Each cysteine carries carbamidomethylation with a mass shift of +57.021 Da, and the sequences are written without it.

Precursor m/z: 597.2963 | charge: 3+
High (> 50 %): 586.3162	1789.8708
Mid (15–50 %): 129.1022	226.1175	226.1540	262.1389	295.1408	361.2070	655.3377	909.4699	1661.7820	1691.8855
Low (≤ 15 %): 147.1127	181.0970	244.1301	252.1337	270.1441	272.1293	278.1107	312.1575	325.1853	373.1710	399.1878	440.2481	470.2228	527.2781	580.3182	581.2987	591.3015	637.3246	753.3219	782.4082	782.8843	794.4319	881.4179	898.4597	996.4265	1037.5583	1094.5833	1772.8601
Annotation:
y1 147.1127
y2 262.1389
y3 361.2070
y5 586.3162
y6 753.3219
y7 881.4179
y8 996.4265
y15 1661.7820
b2 226.1540
b5 527.2781
b8 794.4319
b9 909.4699
b10 1037.5583
y1-H2O 129.1022
y2-H2O 244.1301
y6-H3PO4 655.3377
y8-H3PO4 898.4597
y10-H3PO4 1094.5833
y15-H3PO4^2 782.4082
b6-H2O 580.3182
b6-NH3 581.2987
prec-H2O^3 591.3015
prec 1789.8708
internal-PQ 226.1175
internal-PTA-H2O 252.1337
internal-PTA 270.1441
internal-PQV 325.1853
internal-TAEA 373.1710
internal-PTAE 399.1878
internal-PVDK 440.2481
internal-PTAEA 470.2228
Top candidate: KPTAEAPVDKS(ph)PQVDK
Estimated probability: 99%
Formula: C74H125N20O29P
Calculated monoisotopic mass: 1788.8659 Da
Mass error: +0.7 ppm
Explained intensity: 82%
Neutral mass: 1788.867 Da
Residues whose order the peaks leave open: T3-E5, A6-V8, P12-Q13

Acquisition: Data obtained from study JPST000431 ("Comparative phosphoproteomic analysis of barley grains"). Conditions of this sample: organism: Hordeum vulgare; material: seed embryo; extract: phosphopeptide enrichment (HAMMOC). Proteins were proteolysed with trypsin. Measurements were performed with TripleTOF 5600 as the instrument.